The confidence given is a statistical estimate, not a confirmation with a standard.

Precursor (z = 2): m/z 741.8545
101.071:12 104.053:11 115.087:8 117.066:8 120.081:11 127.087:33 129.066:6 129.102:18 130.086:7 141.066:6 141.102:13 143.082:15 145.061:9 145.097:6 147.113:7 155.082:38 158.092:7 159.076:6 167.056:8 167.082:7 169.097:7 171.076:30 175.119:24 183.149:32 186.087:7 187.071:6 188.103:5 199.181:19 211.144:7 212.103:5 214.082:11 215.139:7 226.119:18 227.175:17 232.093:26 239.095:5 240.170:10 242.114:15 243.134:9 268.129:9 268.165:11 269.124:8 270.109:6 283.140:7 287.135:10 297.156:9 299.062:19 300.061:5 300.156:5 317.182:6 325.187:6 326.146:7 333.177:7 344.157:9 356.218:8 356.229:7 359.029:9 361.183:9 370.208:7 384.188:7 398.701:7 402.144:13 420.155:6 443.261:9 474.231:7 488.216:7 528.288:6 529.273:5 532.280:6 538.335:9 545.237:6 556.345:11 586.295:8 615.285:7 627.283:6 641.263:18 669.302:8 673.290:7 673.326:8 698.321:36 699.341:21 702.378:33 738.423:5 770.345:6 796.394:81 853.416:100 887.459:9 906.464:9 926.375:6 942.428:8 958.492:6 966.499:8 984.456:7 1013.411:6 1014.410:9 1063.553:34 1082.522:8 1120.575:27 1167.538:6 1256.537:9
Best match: SGSMGPIGPP[Oxidation]GPAGER
How sure: medium, 75%
Measured neutral mass: 1481.694 Da
Peak labels: 175.119 (y1); 361.183 (y3); 529.273 (y5); 586.295 (y6); 699.341 (y7); 796.394 (y8); 398.701 (y8^2); 853.416 (y9); 966.499 (y10); 1063.553 (y11); 532.280 (y11^2); 1120.575 (y12); 145.061 (b2); 232.093 (b3); 420.155 (b5); 158.092 (y1-NH3); 287.135 (y2-NH3); 344.157 (y3-NH3); 214.082 (b3-H2O); 402.144 (b5-H2O); 669.302 (b8-H2O); 117.066 (a2); 226.119 (int GPA); 268.129 (int GPP[Oxidation]); 268.165 (int GPI); 283.140 (int GPAG); 325.187 (int GPIG); 104.053 (imm M)

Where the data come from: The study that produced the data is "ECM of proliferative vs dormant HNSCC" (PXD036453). Species in the dataset: Homo sapiens and Mus musculus. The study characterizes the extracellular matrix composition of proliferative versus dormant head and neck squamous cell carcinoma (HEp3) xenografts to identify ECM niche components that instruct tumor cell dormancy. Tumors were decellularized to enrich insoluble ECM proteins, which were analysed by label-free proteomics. Experimental condition: strain: HEp3; material: tumor xenograft; health: head and neck squamous cell carcinoma; tumor state: proliferative; extract: decellularized ECM-enriched insoluble fraction. The digesting enzyme was trypsin. Acquisition was done on LTQ Orbitrap Velos.